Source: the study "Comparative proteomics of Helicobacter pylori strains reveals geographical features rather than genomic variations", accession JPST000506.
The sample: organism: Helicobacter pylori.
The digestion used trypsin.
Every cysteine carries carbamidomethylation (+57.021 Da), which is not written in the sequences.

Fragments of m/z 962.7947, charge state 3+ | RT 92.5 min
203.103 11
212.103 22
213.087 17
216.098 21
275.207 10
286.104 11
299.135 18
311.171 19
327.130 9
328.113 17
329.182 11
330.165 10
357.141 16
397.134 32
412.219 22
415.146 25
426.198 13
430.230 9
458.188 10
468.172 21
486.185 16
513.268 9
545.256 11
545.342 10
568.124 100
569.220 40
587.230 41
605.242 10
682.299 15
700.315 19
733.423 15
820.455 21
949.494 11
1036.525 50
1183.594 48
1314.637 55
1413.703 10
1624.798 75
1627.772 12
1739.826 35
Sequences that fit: {"ETDSATINTTIDPNVMFSESSTGNVKK": "strong, 90%"}
Modified residues: none
Precursor mass error: +0.8 ppm
Intensity explained: 66%
Bonds covered: 12 of 26
Specificity: one end was not made by the enzyme
Residues whose order the peaks leave open: E1-T6, I7-I11, P13-N14, S21-T22, G23-V25
Ion assignments:
| m/z | ion |
|---|---|
| 203.103 | a(2) |
| 212.103 | int. PN |
| 213.087 | b(2)-H2O |
| 216.098 | int. NT |
| 275.207 | y(2) |
| 311.171 | int. PNV |
| 327.130 | int. DPN |
| 328.113 | b(3)-H2O |
| 329.182 | int. TIN |
| 330.165 | int. TID |
| 415.146 | b(4)-H2O |
| 426.198 | int. DPNV |
| 430.230 | int. TINT |
| 486.185 | b(5)-H2O |
| 545.342 | y(5) |
| 587.230 | b(6)-H2O |
| 605.242 | b(6) |
| 700.315 | b(7)-H2O |
| 733.423 | y(7) |
| 820.455 | y(8) |
| 949.494 | y(9) |
| 1036.525 | y(10) |
| 1183.594 | y(11) |
| 1314.637 | y(12) |
| 1413.703 | y(13) |
| 1624.798 | y(15) |
| 1739.826 | y(16) |